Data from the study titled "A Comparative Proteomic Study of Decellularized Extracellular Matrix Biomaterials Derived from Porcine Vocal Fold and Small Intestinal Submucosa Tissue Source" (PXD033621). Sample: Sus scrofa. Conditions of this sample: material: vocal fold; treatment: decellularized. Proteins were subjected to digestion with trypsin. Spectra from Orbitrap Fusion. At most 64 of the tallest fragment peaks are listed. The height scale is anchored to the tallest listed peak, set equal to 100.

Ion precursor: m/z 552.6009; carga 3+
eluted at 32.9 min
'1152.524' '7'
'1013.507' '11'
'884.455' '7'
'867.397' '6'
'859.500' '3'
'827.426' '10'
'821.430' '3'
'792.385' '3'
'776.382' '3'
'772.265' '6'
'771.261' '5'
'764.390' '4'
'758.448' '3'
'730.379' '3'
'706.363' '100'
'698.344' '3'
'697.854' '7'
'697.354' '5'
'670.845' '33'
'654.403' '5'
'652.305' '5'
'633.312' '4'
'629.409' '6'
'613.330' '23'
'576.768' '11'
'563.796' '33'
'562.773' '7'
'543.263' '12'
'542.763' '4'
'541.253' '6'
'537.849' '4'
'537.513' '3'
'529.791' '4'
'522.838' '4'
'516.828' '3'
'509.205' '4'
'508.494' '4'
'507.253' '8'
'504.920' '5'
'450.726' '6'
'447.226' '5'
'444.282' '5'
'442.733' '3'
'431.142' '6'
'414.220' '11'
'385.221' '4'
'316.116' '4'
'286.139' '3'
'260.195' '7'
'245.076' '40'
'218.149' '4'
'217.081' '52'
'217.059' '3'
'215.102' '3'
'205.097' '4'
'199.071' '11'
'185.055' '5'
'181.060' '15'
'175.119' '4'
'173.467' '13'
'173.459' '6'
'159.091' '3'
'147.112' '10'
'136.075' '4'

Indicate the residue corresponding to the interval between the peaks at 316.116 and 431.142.
Spacing 115.026 -> aspartate (D), residue mass 115.027.

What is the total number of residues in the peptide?
It has 14 residues.

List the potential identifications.
  DEADVLEDDRTHIK	firm, 99%

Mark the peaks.
* 147.112 = y1
* 215.102 = internal DV
* 217.081 = a2
* 245.076 = b2
* 260.195 = y2
* 286.139 = internal ADV
* 316.116 = b3
* 385.221 = y6++
* 431.142 = b4
* 442.733 = y7++
* 507.253 = y8++
* 563.796 = y9++
* 613.330 = y10++
* 654.403 = y5
* 670.845 = y11++
* 697.354 = y12-H2O++
* 697.854 = y12-NH3++
* 706.363 = y12++
* 884.455 = y7
* 1013.507 = y8

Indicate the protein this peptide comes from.
Titin (A0A480SN35), residues 11630 to 11643 (other genes whose proteins hold it: 19).

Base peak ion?
The peak at m/z 706.363 is assigned to y12++, which represents the last 12 residues (ADVLEDDRTHIK), charge 2+.